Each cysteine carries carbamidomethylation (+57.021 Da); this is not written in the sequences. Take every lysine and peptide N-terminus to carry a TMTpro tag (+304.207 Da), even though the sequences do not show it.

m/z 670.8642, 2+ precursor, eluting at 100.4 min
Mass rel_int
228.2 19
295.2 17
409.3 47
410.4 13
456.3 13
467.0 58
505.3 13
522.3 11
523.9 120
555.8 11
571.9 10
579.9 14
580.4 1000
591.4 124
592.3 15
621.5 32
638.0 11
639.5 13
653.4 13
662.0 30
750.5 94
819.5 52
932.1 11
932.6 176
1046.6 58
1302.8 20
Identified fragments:
932.6: b6
591.4: b3
750.5: y6
1046.6: b7
819.5: b5
409.3: y3
662.0: p-H2O^2+
295.2: y2
592.3: b3 isotope
410.4: y3 isotope
Candidate: TGQPMINLY
Confidence: 0.99
Share of listed intensity explained: 31% | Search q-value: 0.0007 | Measured neutral mass: 1339.714 Da

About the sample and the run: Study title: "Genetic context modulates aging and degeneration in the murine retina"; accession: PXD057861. The sample comes from Mus musculus. Conditions of this sample: material: retina; mixed conditions: nine mouse strains at 4, 12 and 18 months, both sexes, plus pooled carrier channel. Proteins were digested with trypsin. Instrument and fragmentation method: Orbitrap Eclipse, CID. The fragment scans are low resolution (about ±0.5 m/z).